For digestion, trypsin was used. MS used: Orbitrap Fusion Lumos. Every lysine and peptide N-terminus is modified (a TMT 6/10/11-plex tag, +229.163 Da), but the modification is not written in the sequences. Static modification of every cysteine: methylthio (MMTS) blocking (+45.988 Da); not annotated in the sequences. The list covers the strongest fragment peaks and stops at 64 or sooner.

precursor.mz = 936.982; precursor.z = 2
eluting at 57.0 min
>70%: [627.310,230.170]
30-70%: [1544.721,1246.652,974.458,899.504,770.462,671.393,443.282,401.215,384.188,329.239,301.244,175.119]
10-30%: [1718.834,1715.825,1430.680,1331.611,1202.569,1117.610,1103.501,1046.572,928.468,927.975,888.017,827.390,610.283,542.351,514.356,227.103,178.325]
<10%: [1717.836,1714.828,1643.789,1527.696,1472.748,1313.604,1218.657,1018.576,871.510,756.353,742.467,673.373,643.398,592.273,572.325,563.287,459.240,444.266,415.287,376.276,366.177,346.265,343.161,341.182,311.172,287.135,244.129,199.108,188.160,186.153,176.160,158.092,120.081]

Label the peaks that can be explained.
175.12 = y1 +R, 401.22 = y3 +PE, 627.31 = y5 +PE, 756.35 = y6 +E, 827.39 = y7 +A, 974.46 = y8 +F, 1103.50 = y9 +E, 1202.57 = y10 +V, 1331.61 = y11 +E, 1430.68 = y12 +V, 1544.72 = y13 +N, 329.24 = b1 +V, 443.28 = b2 +N, 542.35 = b3 +V, 671.39 = b4 +E, 770.46 = b5 +V, 899.50 = b6 +E, 1046.57 = b7 +F, 1117.61 = b8 +A, 1246.65 = b9 +E, 1472.75 = b11 +PE, 158.09 = y1-17, 287.14 = y2-17, 384.19 = y3-17, 610.28 = y5-17, 1313.60 = y11-18, 1527.70 = y13-17, 301.24 = a1, 415.29 = a2, 514.36 = a3, 643.40 = a4, 742.47 = a5, 871.51 = a6, 1018.58 = a7, 1218.66 = a9, 927.98 = p-18^2, 928.47 = p-17^2, 199.11 = int(EP-28), 227.10 = int(EP), 343.16 = int(NVE), 120.08 = imm F, 230.17 = cleaved tag

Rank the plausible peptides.
VNVEVEFAEPEPER - very strong, 99%

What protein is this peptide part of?
Titin (Ttn, A2ASS6), residues 1651 to 1664.